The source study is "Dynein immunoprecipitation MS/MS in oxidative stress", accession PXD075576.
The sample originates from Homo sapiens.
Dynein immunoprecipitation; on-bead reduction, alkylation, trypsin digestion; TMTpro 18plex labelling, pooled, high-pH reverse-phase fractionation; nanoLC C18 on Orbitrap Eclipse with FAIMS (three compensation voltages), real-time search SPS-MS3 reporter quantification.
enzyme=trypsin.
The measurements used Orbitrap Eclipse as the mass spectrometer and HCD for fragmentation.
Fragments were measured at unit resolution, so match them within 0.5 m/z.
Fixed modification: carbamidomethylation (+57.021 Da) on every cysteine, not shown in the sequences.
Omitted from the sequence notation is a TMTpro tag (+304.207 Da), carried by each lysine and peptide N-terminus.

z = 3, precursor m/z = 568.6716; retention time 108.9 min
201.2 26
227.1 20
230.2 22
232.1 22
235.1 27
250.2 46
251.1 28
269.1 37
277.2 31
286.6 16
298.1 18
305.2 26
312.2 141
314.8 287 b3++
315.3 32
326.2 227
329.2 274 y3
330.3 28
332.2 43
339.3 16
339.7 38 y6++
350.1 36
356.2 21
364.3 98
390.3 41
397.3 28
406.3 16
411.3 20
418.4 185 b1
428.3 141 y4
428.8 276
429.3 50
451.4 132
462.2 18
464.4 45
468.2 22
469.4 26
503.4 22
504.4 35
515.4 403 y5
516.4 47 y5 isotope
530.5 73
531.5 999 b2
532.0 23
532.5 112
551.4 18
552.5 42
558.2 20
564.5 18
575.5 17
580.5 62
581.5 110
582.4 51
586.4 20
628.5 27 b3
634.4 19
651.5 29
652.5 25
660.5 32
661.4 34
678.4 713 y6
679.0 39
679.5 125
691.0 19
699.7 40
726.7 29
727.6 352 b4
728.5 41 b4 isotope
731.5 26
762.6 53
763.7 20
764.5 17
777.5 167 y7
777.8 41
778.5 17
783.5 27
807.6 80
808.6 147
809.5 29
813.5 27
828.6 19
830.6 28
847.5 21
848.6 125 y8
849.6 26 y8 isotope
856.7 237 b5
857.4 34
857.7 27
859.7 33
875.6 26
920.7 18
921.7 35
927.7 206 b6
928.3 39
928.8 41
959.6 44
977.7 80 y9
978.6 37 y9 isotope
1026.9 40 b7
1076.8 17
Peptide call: LLPVEAVYSVPGR
Confidence: firm, 99%
Molecular formula: C73[13C]7H131N17[15N]2O21 | Monoisotopic mass: 1702.9942 Da | Error: -0.7 ppm | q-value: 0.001 | Protein match: Elongation factor Tu, mitochondrial (TUFM, P49411) | Residues: 262-274 | Taxon: Homo sapiens | Measured neutral mass: 1702.993 Da | Peptide ends: one end was not made by the enzyme | Stretches of unproven order: P11-R13